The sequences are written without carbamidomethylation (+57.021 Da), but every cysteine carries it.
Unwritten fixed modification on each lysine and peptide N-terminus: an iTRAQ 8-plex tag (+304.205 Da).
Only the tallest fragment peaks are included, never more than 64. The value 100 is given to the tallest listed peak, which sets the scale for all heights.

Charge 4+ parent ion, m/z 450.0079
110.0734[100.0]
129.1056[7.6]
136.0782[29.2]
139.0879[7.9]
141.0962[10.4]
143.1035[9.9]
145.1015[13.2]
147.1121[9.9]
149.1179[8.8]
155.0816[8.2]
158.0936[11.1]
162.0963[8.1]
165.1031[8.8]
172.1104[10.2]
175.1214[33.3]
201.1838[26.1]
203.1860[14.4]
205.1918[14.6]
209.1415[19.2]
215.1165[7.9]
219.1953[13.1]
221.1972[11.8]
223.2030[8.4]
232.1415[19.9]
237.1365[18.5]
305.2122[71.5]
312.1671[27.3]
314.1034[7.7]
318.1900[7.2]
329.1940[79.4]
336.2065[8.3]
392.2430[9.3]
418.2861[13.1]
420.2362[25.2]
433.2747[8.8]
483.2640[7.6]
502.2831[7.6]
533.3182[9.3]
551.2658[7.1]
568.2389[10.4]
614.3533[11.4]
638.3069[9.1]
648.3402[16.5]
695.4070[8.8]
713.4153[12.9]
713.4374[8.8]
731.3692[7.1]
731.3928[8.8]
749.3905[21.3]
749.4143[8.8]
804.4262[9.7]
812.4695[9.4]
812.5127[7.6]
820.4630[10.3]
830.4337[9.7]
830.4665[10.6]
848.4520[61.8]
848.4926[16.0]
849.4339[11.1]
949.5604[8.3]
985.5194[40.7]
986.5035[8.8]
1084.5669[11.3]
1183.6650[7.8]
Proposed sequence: LDDTVHVVIATPGR
ID confidence: very strong
Modifications: only the fixed ones; Chemical formula: C72[13C]7H133N22[15N]O24; Monoisotopic mass: 1796.0099 Da; Error: -4.1 ppm; Bonds covered: 10 of 13; Protein: RNA helicase (DDX6, A0ABI7XQP8); Location: 212-225
Assigned peaks: 175.12 = y1, 232.14 = y2, 329.19 = y3, 165.10 = y3^2, 614.35 = y6, 713.44 = y7, 812.51 = y8, 949.56 = y9, 533.32 = b2, 648.34 = b3, 749.39 = b4, 848.45 = b5, 985.52 = b6, 1183.67 = b8, 158.09 = y1-NH3, 215.12 = y2-NH3, 312.17 = y3-NH3, 483.26 = y5-H2O, 695.41 = y7-H2O, 731.39 = b4-H2O, 830.47 = b5-H2O, 155.08 = internal PG, 209.14 = internal VH-CO, 237.14 = internal VH, 336.21 = internal VHV, 110.07 = imm H, 305.21 = intact tag

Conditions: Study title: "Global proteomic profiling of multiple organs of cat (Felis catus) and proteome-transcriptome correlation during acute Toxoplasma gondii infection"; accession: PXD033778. The sample is from Felis catus. Sample details: time: 7 days post-infection. Peptides were produced with trypsin as the protease. The peptides were measured on TripleTOF 5600.